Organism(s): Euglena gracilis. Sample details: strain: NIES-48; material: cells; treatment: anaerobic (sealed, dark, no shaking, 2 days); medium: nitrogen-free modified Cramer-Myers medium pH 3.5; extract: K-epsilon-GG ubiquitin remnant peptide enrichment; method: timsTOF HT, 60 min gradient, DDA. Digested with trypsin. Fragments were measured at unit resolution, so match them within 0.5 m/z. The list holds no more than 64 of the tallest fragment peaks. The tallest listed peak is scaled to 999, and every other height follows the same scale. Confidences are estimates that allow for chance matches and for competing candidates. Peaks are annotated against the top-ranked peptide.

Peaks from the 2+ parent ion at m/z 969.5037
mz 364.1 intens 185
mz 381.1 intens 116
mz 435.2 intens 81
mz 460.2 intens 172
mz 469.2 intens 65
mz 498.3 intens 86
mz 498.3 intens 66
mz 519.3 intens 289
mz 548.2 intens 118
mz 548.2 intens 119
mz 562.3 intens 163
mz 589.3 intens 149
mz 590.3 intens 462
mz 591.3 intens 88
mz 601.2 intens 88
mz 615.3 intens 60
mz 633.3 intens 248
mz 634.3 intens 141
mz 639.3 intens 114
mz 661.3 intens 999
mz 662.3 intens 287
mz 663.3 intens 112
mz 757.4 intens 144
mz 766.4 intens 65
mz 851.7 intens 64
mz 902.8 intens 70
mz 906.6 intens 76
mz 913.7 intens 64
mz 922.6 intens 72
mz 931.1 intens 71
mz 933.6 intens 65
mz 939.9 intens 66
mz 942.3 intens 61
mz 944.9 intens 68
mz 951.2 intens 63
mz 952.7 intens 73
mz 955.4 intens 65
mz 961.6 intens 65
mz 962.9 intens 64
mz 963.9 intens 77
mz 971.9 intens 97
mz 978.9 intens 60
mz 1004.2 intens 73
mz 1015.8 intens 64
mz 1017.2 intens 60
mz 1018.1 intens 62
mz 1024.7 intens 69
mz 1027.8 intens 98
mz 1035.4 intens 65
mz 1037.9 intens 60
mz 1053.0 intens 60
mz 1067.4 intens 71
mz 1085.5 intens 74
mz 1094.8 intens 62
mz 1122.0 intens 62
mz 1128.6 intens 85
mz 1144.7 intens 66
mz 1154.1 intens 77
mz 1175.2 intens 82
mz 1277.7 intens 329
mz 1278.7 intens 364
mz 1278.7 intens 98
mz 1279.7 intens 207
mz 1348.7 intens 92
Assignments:
460.2: y5
519.3: b4
562.3: a5
589.3: y6
590.3: b5
591.3: b5 isotope
633.3: a6
639.3: y12++
661.3: b6
662.3: b6 isotope
1277.7: y12
1348.7: y13
ID: LLYEAAPMSFLIEQAGGK, probability 90%
Modified residues: none | Error: -2.1 ppm | Explained intensity: 43% | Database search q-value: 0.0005 | Protein match: fructose-bisphosphatase (FBP, A3QSS7) | Residues: 483-500 | Stretches of unproven order: L1-E4, P7-I12, Q14-K18